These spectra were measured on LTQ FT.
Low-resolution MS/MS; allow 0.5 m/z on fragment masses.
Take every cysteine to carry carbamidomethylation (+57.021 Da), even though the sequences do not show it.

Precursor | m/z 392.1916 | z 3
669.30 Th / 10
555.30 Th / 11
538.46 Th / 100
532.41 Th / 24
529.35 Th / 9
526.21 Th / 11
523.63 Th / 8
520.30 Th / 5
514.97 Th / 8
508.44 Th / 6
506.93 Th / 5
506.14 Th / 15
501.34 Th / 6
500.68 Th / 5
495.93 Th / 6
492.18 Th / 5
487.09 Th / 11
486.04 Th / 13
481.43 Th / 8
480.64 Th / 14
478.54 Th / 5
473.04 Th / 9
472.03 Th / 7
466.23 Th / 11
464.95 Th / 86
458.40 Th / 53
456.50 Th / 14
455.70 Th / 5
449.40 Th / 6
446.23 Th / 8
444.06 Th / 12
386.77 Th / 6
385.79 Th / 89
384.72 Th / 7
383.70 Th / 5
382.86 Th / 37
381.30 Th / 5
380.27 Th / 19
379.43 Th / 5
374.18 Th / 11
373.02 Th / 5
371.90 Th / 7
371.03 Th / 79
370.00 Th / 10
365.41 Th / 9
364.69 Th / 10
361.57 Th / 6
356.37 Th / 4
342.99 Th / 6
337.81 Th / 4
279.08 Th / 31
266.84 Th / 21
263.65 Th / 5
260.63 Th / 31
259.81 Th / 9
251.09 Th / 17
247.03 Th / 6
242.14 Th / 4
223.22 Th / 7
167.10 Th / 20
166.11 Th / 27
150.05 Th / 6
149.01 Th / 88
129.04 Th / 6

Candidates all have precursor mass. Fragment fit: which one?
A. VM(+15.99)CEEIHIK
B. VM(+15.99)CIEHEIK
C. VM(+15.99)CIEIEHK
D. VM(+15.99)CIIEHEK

B: VM(+15.99)CIEHEIK. Matched b and y fragment ions: 7 for A, 10 for B, 8 for C and 6 for D.

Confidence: firm, 99%
Ion assignments:
m/z 526.21: y4+
m/z 263.65: y4++
m/z 464.95: y7++
m/z 538.46: y8++
m/z 247.03: b2+
m/z 520.30: b4+
m/z 260.63: b4++
m/z 458.40: b7++
m/z 529.35: y8-H2O++